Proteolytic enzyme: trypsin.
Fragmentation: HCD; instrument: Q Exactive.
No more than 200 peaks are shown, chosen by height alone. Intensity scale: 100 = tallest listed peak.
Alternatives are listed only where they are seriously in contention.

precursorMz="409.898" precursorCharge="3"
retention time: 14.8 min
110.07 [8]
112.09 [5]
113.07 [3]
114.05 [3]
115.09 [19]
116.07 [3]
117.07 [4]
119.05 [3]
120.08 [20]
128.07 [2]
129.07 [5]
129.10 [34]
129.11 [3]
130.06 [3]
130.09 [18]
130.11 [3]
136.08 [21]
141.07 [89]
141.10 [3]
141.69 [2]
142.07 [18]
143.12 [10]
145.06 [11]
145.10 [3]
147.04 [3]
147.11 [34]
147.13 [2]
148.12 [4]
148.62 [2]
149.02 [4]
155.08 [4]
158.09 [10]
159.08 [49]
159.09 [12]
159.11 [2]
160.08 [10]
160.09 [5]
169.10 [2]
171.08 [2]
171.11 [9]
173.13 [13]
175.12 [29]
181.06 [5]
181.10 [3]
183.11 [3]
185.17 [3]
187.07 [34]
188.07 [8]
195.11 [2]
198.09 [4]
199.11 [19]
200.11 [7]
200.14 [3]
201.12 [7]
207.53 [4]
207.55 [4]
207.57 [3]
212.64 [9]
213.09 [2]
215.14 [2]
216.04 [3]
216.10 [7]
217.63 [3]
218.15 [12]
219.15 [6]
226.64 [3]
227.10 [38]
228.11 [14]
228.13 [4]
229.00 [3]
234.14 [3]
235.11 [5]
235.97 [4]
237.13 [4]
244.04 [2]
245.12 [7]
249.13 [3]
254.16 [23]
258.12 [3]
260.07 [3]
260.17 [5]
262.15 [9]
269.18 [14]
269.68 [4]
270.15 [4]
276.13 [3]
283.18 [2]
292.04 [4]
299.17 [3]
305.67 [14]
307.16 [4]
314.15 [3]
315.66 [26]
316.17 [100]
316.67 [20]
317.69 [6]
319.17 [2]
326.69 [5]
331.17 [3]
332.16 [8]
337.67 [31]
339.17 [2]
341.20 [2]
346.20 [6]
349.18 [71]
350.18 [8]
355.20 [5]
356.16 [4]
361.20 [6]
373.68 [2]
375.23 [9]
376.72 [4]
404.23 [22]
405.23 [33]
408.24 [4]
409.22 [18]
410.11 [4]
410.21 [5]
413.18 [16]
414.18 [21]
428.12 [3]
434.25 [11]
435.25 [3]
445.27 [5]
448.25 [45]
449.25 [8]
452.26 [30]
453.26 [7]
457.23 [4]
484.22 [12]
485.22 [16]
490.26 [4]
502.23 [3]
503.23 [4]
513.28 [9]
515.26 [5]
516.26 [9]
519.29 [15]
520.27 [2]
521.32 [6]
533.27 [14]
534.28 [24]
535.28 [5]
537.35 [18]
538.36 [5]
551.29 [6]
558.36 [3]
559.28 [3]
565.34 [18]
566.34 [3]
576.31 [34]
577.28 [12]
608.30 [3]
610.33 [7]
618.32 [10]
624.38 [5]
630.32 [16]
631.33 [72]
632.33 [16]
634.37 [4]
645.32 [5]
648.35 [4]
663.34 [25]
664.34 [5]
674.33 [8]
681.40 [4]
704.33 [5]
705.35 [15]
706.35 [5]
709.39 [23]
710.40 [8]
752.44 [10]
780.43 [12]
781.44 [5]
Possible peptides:
- PRPTLSGAVSSR (prob. 99%)
Theoretical neutral mass: 1226.6731 Da
Matched intensity: 27%
Cleavages seen: 9 of 11
Precursor neutral mass: 1226.672 Da
Peak identities: 175.12 y1, 262.15 y2, 349.18 y3, 448.25 y4, 519.29 y5, 576.31 y6, 663.34 y7, 254.16 b2, 452.26 b4, 226.64 b4²⁺, 565.34 b5, 283.18 b5²⁺, 326.69 b6²⁺, 709.39 b7, 355.20 b7²⁺, 780.43 b8, 158.09 y1-NH3, 245.12 y2-NH3, 331.17 y3-H2O, 332.16 y3-NH3, 237.13 b2-NH3, 434.25 b4-H2O, 217.63 b4-H2O²⁺, 634.37 b6-H2O, 317.69 b6-H2O²⁺, 346.20 b7-H2O²⁺, 537.35 a5, 681.40 a7, 752.44 a8, 198.09 internal SGA-H2O, 216.10 internal SGA, 112.09 imm. R-NH3, 129.11 imm. R, 350.18 y3 isotope, 435.25 b4-H2O isotope, 449.25 y4 isotope, 453.26 b4 isotope, 538.36 a5 isotope, 566.34 b5 isotope, 664.34 y7 isotope, 710.40 b7 isotope, 781.44 b8 isotope